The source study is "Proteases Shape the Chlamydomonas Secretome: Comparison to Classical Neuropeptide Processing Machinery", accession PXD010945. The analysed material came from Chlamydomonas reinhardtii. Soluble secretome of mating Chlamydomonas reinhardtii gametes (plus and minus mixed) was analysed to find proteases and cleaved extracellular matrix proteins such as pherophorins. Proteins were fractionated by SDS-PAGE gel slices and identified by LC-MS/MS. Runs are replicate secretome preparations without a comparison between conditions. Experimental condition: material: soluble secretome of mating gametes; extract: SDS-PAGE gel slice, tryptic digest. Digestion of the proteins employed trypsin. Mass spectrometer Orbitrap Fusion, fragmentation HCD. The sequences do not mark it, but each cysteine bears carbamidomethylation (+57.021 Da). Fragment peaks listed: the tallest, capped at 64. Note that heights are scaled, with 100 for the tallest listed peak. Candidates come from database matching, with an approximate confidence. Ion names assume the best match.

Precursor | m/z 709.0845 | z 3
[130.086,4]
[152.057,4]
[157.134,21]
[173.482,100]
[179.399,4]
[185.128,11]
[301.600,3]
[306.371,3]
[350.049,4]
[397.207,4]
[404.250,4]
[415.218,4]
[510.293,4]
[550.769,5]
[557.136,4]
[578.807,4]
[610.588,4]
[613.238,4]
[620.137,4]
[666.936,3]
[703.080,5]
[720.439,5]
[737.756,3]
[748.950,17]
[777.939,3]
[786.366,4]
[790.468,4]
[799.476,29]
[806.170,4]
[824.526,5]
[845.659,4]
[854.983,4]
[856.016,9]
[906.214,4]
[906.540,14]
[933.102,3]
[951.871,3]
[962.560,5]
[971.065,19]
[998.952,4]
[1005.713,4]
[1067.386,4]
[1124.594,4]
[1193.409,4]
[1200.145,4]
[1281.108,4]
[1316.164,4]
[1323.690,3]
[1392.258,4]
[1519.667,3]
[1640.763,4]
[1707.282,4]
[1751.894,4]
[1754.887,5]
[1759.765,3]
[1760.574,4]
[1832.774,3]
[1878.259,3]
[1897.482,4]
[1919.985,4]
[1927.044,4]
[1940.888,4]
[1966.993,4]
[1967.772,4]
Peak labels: y4 at 404.250; y8 at 824.526; y13(2+) at 720.439; y14(2+) +G at 748.950; y15(2+) +T at 799.476; y16(2+) +L at 856.016; y17(2+) +T at 906.540; y18(2+) +E at 971.065; b2 +AL at 185.128; b4 +ET at 415.218; y1-NH3 at 130.086; y15-H2O(2+) at 790.468; b4-H2O at 397.207; b5-H2O at 510.293; a2 at 157.134; prec-H2O(3+) at 703.080
Top hit: ALETLTGALFQRPPLISAVK, highly likely, 90%
Explained intensity: 36% | Organism: Chlamydomonas reinhardtii | Observed mass: 2124.232 Da